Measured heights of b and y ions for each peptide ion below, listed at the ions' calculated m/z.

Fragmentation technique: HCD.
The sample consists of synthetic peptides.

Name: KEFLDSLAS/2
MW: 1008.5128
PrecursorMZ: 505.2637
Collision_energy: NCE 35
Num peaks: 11
106.050 761 y1
177.087 581 y2
258.145 114 b2
317.166 22 b5++
360.682 41 b6++
405.213 88 b3
518.297 156 b4
633.324 298 b5
720.356 999 b6
833.440 814 b7
904.477 158 b8

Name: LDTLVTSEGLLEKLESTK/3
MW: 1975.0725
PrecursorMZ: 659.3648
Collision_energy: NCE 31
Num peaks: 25
147.113 329 y1
229.118 705 b2
248.160 126 y2
330.166 677 b3
335.193 213 y3
443.250 67 b4
464.235 149 y4
559.327 209 y10++
577.319 164 y5
623.848 58 y11++
667.364 264 y12++
700.388 51 b13++
705.414 205 y6
717.888 999 y13++
767.422 691 y14++
823.964 122 y15++
834.457 254 y7
874.488 216 y16++
932.002 156 y17++
947.541 370 y8
1060.625 72 y9
1117.646 293 y10
1246.689 60 y11
1333.721 145 y12
1434.769 72 y13

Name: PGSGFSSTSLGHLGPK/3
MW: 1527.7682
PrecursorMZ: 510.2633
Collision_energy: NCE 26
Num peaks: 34
147.113 27 y1
155.081 133 b2
242.114 67 b3
244.166 55 y2
276.169 56 y5++
299.135 46 b4
301.187 174 y3
304.679 100 y6++
361.221 138 y7++
404.737 222 y8++
414.271 118 y4
446.203 115 b5
455.261 141 y9++
498.777 91 y10++
533.235 98 b6
542.293 112 y11++
551.330 135 y5
558.259 102 b12++
608.352 999 y6
614.801 48 b13++
615.828 65 y12++
620.267 87 b7
643.312 57 b14++
644.338 98 y13++
687.854 222 y14++
691.839 10 b15++
716.365 459 y15++
721.315 40 b8
721.436 356 y7
808.347 62 b9
808.468 495 y8
909.515 162 y9
996.547 85 y10
1083.579 54 y11

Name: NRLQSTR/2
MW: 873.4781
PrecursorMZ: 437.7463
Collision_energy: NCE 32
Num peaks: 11
175.119 969 y1
271.151 303 b2
276.167 131 y2
363.199 324 y3
380.725 84 y6++
384.235 122 b3
491.257 450 y4
512.294 366 b4
599.326 260 b5
604.341 999 y5
700.374 274 b6

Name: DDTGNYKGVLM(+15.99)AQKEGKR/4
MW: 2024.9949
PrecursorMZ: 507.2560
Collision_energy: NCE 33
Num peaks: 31
175.119 179 y1
180.621 7 y3++
231.061 345 b2
303.214 10 y2
309.190 37 y5++
332.109 27 b3
359.534 37 y9+++
360.235 104 y3
373.219 26 y6++
392.557 10 y10+++
408.738 91 y7++
411.564 13 y11+++
454.262 46 y12+++
482.256 188 y8++
489.278 170 y4
508.617 84 y13+++
538.798 234 y9++
546.631 90 y14+++
556.263 11 b15+++
565.638 559 y15+++
588.332 64 y10++
599.321 999 y16+++
616.843 537 y11++
637.663 132 y17+++
680.890 198 y12++
745.432 66 y6
762.422 75 y13++
816.469 101 y7
847.954 21 y15++
963.504 14 y8
1076.588 11 y9

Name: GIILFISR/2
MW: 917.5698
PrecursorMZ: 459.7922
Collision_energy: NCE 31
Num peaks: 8
171.113 223 b2
175.119 241 y1
262.151 107 y2
284.197 270 b3
375.235 235 y3
522.303 955 y4
635.388 999 y5
748.472 539 y6

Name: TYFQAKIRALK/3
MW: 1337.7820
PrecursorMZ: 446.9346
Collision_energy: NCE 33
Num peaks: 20
147.113 193 y1
244.171 6 y4++
260.197 43 y2
265.118 180 b2
300.713 6 y5++
331.234 37 y3
364.761 42 y6++
400.279 187 y7++
412.187 10 b3
464.309 220 y8++
487.335 166 y4
504.785 9 b8++
537.843 999 y9++
596.846 7 b10++
600.419 376 y5
619.374 226 y10++
728.514 327 y6
799.551 848 y7
927.610 141 y8
1074.678 12 y9

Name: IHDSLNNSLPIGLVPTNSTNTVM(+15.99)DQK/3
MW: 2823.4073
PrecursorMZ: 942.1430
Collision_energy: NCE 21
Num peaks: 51
147.113 13 y1
251.150 9 b2
275.171 22 y2
366.177 5 b3
390.198 24 y3
441.209 3 b8++
497.751 8 b9++
537.234 45 y4
546.278 20 b10++
566.293 12 b5
577.261 5 y10++
602.820 22 b11++
631.330 176 b12++
636.302 17 y5
676.312 999 y12++
687.872 434 b13++
725.846 111 y13++
737.407 390 b14++
782.388 4 y14++
785.933 7 b15++
794.379 13 b7
810.898 23 y15++
836.457 7 b16++
851.393 25 y7
867.441 6 y16++
881.411 36 b8
893.478 13 b17++
915.967 184 y17++
936.994 7 b18++
952.440 36 y8
972.509 7 y18++
987.518 7 b19++
994.495 228 b9
1039.472 38 y9
1044.540 9 b20++
1091.548 3 b10
1095.063 6 b21++
1144.598 9 b22++
1153.515 24 y10
1204.632 43 b11
1218.115 7 b23++
1254.563 19 y11
1261.654 40 b12
1275.629 5 b24++
1287.639 34 y24++
1351.616 804 y12
1374.738 79 b13
1450.684 38 y13
1473.806 253 b14
1620.790 10 y15
1830.927 6 y17

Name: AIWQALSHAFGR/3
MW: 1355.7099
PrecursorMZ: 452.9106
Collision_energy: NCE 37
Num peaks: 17
175.119 195 y1
185.128 249 b2
232.140 183 y2
294.156 517 y5++
337.672 334 y6++
379.209 452 y3
394.214 114 y7++
429.733 159 y8++
450.246 999 y4
454.243 11 b8++
493.762 46 y9++
563.296 18 b10++
587.305 575 y5
674.337 994 y6
787.421 564 y7
858.458 990 y8
986.517 192 y9

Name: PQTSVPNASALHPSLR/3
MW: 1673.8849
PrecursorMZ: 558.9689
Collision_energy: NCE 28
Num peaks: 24
175.119 83 y1
226.119 433 b2
305.177 71 y5++
327.166 145 b3
361.719 29 y6++
440.754 28 y8++
472.288 399 y4
476.272 45 y9++
513.267 119 b5
581.820 999 y11++
602.309 94 b12++
609.347 244 y5
631.354 128 y12++
674.870 173 y13++
722.431 85 y6
724.362 73 b7
725.394 445 y14++
789.423 90 y15++
793.468 71 y7
880.500 87 y8
953.469 55 b10
1065.580 32 y10
1066.553 35 b11
1162.633 100 y11